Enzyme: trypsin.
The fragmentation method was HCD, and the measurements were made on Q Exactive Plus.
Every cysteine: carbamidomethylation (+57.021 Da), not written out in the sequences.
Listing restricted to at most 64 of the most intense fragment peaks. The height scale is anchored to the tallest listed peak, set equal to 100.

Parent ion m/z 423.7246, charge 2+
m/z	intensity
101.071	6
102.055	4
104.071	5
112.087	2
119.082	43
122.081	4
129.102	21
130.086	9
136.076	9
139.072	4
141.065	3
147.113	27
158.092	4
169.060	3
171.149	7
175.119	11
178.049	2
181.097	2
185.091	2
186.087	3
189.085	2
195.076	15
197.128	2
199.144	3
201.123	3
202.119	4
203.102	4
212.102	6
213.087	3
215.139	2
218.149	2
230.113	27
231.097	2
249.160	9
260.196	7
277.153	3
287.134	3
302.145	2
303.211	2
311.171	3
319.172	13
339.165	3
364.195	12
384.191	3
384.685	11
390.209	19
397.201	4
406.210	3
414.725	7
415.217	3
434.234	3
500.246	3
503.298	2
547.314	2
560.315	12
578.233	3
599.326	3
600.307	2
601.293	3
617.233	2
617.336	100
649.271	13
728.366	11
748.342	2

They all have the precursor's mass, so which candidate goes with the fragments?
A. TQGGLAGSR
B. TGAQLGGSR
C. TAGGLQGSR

Which one? A, TQGGLAGSR.

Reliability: 0.99
Ion assignments: 617.336 y7+ | 230.113 b2+ | 390.209 y4+ | 319.172 y3+ | 364.195 y8-H2O++ | 560.315 y6+ | 728.366 y8-NH3+ | 175.119 y1+ | 101.071 imm(Q) | 212.102 b2-H2O+ | 158.092 y1-NH3+ | 202.119 a2+ | 186.087 internal QG | 213.087 b2-NH3+ | 287.134 b3+ | 599.326 y7-H2O+ | 302.145 y3-NH3+ | 503.298 y5+ | 112.087 imm(R-NH3) | 600.307 y7-NH3+